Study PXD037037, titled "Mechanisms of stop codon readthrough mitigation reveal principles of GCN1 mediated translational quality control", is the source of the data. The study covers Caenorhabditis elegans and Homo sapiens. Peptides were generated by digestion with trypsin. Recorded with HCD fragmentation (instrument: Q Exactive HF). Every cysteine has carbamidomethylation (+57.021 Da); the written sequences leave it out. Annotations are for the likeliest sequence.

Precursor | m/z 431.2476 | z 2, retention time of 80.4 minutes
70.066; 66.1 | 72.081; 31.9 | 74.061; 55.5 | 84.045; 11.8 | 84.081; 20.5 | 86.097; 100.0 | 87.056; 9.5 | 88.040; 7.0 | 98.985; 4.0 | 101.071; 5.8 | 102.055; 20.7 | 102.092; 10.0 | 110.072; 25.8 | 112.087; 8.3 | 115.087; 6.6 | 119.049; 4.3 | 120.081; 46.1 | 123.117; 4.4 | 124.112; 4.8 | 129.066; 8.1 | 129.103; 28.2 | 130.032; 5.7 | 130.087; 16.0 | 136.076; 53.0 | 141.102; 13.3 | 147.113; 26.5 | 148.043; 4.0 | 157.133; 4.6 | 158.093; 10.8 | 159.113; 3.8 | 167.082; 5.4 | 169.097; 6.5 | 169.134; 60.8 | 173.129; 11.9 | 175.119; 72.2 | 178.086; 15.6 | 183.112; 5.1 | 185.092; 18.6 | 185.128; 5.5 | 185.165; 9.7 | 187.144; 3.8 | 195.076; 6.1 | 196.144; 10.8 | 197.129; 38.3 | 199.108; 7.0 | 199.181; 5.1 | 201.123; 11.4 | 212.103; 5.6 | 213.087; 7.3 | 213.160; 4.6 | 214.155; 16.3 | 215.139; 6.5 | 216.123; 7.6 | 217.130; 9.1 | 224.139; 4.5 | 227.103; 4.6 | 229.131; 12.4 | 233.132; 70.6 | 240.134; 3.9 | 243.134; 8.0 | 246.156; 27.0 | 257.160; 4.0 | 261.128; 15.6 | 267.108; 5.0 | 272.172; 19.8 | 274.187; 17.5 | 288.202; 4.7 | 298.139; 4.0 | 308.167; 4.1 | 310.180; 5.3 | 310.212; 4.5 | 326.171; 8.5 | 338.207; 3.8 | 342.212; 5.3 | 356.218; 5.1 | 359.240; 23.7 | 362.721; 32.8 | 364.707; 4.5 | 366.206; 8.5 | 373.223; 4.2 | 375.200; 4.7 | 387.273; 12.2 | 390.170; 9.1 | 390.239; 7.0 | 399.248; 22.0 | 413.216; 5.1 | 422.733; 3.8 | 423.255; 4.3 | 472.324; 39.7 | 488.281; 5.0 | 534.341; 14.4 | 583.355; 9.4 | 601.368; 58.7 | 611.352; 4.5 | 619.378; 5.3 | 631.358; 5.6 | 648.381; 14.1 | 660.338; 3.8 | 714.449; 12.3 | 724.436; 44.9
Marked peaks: 86.097: immonium L/I; 175.119: y1+; 233.132: a2+; 601.368: y5+; 472.324: y4+; 197.129: b2-CH4SO+; 246.156: y2+; 359.240: y3+; 399.248: p-CH4SO++; 102.055: immonium E; 261.128: b2+; 229.131: y2-NH3+; 714.449: y6+; 84.045: immonium E-H2O; 158.093: y1-NH3+; 583.355: y5-H2O+; 390.170: b3+; 326.171: b3-CH4SO+; 112.087: immonium R-NH3; 342.212: y3-NH3+; 356.218: internal-LEL; 422.733: p-NH3++; 338.207: internal-LEL-H2O
Leading candidate: M(ox)LELLAR, probability 99%
PTMs: oxidation on M1
Formula: C37H68N10O11S
Intensity explained: 38%
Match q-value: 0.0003
Protein: Vacuolar protein sorting-associated protein 29 (vps-29, Q86D99)
Taxon: Caenorhabditis elegans